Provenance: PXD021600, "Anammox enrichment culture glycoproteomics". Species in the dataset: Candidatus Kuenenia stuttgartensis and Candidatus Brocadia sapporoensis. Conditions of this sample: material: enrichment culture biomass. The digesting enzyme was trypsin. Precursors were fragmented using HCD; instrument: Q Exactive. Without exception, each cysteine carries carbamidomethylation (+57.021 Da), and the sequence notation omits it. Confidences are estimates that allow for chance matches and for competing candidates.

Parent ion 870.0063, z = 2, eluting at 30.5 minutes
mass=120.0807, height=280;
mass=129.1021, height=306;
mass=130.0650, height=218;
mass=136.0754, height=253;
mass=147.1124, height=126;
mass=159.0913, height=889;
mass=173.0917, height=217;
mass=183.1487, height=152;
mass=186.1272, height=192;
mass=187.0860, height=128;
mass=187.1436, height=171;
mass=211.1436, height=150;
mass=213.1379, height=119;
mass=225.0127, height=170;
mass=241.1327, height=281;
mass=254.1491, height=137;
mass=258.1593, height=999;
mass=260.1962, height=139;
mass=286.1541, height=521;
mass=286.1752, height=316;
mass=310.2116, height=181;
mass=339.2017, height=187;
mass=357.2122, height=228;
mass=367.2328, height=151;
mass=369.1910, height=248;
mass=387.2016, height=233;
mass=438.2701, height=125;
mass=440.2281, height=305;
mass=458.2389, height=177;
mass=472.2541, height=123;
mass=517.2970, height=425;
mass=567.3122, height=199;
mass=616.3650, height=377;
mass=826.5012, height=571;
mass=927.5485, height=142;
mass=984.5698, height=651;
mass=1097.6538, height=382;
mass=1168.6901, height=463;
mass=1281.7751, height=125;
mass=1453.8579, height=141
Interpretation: WVTAIAIGTPIVGAEIK (0.99)
Formula: C82H135N19O22; Theoretical neutral mass: 1738.0029 Da; Matched intensity: 80%; Cleavages seen: 12 of 16; Measured neutral mass: 1737.998 Da; Order not shown by the fragments: W1-V2, P10-I11, G13-E15
Peak assignments: 258.16 = a2; 159.09 = imm W; 984.57 = y10; 826.50 = y8; 286.15 = b2; 1168.69 = y12; 517.30 = y5; 1097.65 = y11; 616.37 = y6; 286.18 = internal TAI; 129.10 = y1-H2O; 440.23 = b4-H2O; 369.19 = b3-H2O; 387.20 = b3; 357.21 = internal TAIA; 173.09 = internal TA; 567.31 = internal PIVGAE; 310.21 = internal PIV; 458.24 = b4; 183.15 = internal PI-CO; 367.23 = internal PIVG; 211.14 = internal PI; 927.55 = y9; 1453.86 = y15; 260.20 = y2; 147.11 = y1; 1281.78 = y13; 438.27 = internal PIVGA